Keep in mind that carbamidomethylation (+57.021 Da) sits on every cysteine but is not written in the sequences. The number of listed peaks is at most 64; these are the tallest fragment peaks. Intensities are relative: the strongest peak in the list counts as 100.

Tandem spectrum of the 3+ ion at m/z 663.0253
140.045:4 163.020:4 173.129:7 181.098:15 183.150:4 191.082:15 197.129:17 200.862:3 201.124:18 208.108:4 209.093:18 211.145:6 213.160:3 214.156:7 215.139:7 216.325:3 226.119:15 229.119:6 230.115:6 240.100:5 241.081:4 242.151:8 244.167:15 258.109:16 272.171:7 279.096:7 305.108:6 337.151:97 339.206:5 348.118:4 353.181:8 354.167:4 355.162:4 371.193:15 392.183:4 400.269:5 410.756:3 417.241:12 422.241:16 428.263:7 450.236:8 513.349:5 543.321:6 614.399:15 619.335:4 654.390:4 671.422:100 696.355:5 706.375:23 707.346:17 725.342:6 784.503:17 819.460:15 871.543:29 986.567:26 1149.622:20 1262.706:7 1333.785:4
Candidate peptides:
1. EPQIQELYDSIGTLRPK (confidence 99%)
Modifications: none
Theoretical neutral mass: 1986.0422 Da
Precursor error: +6.0 ppm
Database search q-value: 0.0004
Taxon: Sordaria macrospora
Explained peaks:
140.045 4 none
163.020 4 none
173.129 7 SI-CO internal
181.098 15 none
183.150 4 none
191.082 15 none
197.129 17 TL-H2O internal
200.862 3 none
201.124 18 SI internal
208.108 4 none
209.093 18 b2-H2O
211.145 6 none
213.160 3 none
214.156 7 QI-CO internal
215.139 7 TL internal
216.325 3 none
226.119 15 PQ internal
229.119 6 none
230.115 6 QE-CO internal
240.100 5 QE-H2O internal
241.081 4 none
242.151 8 QI internal
244.167 15 y2
258.109 16 QE internal
272.171 7 none
279.096 7 YD internal
305.108 6 none
337.151 97 b3-H2O
339.206 5 PQI internal
348.118 4 none
353.181 8 IQE-H2O internal
354.167 4 none
355.162 4 b3
371.193 15 IQE internal
392.183 4 LYD internal
400.269 5 y3
410.756 3 none
417.241 12 none
422.241 16 none
428.263 7 GTLR internal
450.236 8 b4-H2O
513.349 5 y4
543.321 6 none
614.399 15 y5
619.335 4 none
654.390 4 y6-NH3
671.422 100 y6
696.355 5 none
706.375 23 none
707.346 17 b6-H2O
725.342 6 b6
784.503 17 y7
819.460 15 none
871.543 29 y8
986.567 26 y9
1149.622 20 y10
1262.706 7 y11
1333.785 4 none

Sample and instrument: Sample: Sordaria macrospora. Sample details: genotype: wild type; medium: SWG medium. The sample was digested using trypsin. How were the spectra acquired? On Q Exactive HF, using HCD.